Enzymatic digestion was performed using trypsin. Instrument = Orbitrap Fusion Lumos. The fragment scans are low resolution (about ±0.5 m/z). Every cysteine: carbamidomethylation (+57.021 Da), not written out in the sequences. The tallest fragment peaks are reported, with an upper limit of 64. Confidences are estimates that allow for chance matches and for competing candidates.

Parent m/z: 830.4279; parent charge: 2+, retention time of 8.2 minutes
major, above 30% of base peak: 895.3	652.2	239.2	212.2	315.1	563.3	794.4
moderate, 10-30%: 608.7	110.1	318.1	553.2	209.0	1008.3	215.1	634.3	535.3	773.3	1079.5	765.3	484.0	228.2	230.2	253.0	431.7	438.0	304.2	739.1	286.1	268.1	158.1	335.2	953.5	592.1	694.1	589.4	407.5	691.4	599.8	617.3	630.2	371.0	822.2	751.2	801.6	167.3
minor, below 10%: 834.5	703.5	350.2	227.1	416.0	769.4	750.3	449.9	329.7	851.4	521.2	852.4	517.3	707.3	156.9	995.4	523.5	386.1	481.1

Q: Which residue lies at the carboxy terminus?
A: R (arginine).

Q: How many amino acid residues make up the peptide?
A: It contains 16 residues.

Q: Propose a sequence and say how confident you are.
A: GTAITHALTSASTLCR
Certainty: confident

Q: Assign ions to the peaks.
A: 335.2 -> y2+, 707.3 -> y6+, 794.4 -> y7+, 895.3 -> y8+, 1008.3 -> y9+, 1079.5 -> y10+, 608.7 -> y11++, 230.2 -> b3+, 652.2 -> b7+, 765.3 -> b8+, 953.5 -> b10+, 158.1 -> y1-NH3+, 212.2 -> b3-H2O+, 563.3 -> b6-H2O+, 634.3 -> b7-H2O+, 315.1 -> a4+, 553.2 -> a6+, 110.1 -> immonium H

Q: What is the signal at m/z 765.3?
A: At m/z 765.3 the ion is b8+, which denotes the first 8 residues (GTAITHAL), charge 1+.

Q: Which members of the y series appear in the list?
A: y2, y6, y7, y8, y9, y10 and y11.